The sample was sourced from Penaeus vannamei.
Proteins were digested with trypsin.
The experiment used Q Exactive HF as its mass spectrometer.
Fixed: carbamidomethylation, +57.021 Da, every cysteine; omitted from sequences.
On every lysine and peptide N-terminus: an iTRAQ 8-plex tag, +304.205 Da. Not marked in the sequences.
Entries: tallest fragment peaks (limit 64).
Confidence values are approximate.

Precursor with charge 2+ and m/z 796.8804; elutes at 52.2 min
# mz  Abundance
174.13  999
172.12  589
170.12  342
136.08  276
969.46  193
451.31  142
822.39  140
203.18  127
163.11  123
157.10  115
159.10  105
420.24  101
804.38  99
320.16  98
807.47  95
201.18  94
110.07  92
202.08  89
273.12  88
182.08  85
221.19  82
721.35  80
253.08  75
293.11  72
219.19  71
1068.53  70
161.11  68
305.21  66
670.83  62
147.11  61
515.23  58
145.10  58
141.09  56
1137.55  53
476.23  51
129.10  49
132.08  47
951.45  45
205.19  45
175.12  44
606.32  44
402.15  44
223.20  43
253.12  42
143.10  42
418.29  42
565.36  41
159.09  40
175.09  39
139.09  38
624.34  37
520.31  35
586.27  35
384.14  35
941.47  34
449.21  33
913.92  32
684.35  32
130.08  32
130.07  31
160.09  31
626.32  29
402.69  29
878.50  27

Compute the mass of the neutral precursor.
A neutral mass of 1591.746 Da follows from (m/z − 1.00728) × 2.

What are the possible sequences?
DWDTFVSNAAY, 99%

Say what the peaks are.
136.08 = Imm-Y, 969.46 = b5, 822.39 = b4, 420.24 = b1, 804.38 = b4-H2O, 273.12 = SNA internal, 182.08 = y1, 721.35 = b3, 1068.53 = b6, 1137.55 = b7-H2O, 951.45 = b5-H2O, 606.32 = b2, 253.12 = y2, 159.09 = Imm-W, 941.47 = a5

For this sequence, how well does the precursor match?
The calculated m/z comes out at 796.8803, for an error of +0.1 ppm.